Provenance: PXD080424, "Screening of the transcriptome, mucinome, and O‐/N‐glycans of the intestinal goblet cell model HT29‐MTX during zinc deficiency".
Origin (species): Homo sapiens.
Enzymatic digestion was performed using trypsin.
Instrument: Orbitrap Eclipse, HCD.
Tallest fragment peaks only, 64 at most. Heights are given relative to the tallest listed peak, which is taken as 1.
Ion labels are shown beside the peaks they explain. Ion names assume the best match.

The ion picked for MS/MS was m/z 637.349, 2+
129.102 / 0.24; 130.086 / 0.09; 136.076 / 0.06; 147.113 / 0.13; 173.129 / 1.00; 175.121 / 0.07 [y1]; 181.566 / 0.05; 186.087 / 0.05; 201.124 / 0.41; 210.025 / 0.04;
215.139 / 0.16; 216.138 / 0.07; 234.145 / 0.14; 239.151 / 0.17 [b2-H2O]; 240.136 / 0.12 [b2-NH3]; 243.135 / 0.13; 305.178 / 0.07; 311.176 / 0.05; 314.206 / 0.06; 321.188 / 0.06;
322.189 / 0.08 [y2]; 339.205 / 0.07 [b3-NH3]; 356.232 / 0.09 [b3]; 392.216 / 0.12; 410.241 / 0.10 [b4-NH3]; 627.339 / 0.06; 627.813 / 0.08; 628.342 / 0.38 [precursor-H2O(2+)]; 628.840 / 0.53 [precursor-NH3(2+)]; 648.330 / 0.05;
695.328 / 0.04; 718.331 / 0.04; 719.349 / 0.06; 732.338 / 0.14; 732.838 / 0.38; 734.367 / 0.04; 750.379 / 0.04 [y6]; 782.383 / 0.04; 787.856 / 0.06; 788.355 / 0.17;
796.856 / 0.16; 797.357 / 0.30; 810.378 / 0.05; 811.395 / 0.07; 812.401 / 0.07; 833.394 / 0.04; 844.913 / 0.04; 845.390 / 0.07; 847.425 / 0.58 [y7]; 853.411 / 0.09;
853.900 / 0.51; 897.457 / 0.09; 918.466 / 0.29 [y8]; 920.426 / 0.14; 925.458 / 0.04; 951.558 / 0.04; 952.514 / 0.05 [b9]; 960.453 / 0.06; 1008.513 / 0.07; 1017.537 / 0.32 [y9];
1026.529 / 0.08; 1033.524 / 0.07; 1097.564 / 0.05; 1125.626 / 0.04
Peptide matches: {"QKVAPLGEEFR": 0.99}
PTMs: none
Chemical formula: C57H92N16O17
Monoisotopic mass: 1272.6826 Da
Bond coverage: 6 of 10
Protein: Apolipoprotein A-I (APOA1, P15497)
Location: 140-150
Species: Bos taurus
Measured neutral mass: 1272.683 Da
Order not shown by the fragments: Q1-K2, L6-E9